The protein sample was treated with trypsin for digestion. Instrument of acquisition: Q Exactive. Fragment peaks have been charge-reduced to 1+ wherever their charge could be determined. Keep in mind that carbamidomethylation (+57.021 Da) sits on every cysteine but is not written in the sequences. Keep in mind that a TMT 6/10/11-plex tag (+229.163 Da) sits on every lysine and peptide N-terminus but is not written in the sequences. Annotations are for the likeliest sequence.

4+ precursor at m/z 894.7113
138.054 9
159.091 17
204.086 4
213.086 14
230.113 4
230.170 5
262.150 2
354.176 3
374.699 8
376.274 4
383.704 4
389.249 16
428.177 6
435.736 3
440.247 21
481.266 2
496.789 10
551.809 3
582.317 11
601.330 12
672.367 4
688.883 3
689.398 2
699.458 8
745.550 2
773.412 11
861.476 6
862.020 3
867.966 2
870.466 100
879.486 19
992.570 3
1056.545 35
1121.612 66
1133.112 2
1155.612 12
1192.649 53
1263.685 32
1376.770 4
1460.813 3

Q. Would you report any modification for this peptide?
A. No modifications to list.

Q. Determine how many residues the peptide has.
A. Number of residues: 31.

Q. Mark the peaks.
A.
159.091,imm W
213.086,int(PD)
230.113,int(TQ)
230.170,cleaved tag
374.699,b5-H2O 2+
383.704,b5 2+
389.249,y3
428.177,int(PDSQ)
435.736,y8 2+
440.247,b6 2+
481.266,b2
496.789,b7 2+
582.317,b3
601.330,y5
672.367,y6
688.883,b11 2+
773.412,y7
861.476,b6-H2O
867.966,b14 2+
870.466,y8
879.486,b6
992.570,b7
1056.545,y9
1121.612,b8
1155.612,y10
1192.649,b9
1263.685,b10
1376.770,b11

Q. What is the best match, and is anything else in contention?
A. HNTPSLLEAALTQEASTPDSQVWPTAPDITR (prob. 99%)

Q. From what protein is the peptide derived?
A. Enhancer of mRNA-decapping protein 4 (EDC4, Q6P2E9), residues 805 to 835.

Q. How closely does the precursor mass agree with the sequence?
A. Referenced to the computed m/z of 894.7099, the error is +1.5 ppm.